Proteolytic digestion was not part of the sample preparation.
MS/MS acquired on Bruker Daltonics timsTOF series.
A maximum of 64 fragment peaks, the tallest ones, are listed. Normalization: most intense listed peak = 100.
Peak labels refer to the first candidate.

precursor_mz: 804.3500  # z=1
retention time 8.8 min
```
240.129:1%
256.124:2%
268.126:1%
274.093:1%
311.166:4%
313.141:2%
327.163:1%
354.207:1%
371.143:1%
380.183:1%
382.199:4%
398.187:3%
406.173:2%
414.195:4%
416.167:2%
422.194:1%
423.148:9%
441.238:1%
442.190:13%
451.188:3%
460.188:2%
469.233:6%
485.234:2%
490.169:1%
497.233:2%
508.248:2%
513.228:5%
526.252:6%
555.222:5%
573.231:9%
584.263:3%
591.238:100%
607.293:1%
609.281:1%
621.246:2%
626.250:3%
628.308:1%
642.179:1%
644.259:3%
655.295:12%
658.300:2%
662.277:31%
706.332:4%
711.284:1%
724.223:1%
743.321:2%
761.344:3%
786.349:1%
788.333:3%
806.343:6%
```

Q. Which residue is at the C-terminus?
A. Methionine (M).

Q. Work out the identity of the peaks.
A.
423.15	y4
591.24	y6
662.28	y7
311.17	b4
382.20	b5
469.23	b6
526.25	b7
655.30	b8
573.23	y6-H2O
644.26	y7-H2O
508.25	b7-H2O
354.21	a5
441.24	a6
240.13	int(AAP)
256.12	int(PAS)
313.14	int(PASG)
327.16	int(APAS)
442.19	int(PASGE)

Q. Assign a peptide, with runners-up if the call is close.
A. AAAPASGEM
Probability: 99%

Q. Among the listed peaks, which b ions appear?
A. b4, b5, b6, b7 and b8.

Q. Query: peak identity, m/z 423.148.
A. m/z 423.148 is y4: the last 4 residues (SGEM), charge 1+.